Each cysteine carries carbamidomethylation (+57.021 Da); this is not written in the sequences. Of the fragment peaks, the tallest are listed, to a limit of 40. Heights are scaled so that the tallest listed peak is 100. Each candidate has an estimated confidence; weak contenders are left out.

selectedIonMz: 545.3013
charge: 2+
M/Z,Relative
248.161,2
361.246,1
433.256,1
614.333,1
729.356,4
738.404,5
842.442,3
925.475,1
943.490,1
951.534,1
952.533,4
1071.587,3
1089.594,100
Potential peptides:
* HK[hydroxyisobutyryl]VYDLTK, probability 90%
Calculated monoisotopic mass: 1088.5866 Da; Error: +1.3 ppm; Explained intensity: 97%; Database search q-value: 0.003; Protein match: Cytochrome b5 (Cyb5a, P56395); Organism: Mus musculus; Residues the ladder does not order: V3-Y4
Fragment annotation: 248.161: y2; 361.246: y3; 433.256: b3-H2O; 614.333: b4; 729.356: b5; 738.404: y6; 842.442: b6; 925.475: b7-H2O; 943.490: b7; 952.533: y7; 1089.594: precursor

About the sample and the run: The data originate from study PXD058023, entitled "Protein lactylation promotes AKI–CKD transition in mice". Source organism: Mus musculus. The sample: material: kidney. Proteins were subjected to digestion with trypsin. What were the spectra measured on? timsTOF Pro. Note that fragments of known charge are reported as if singly charged.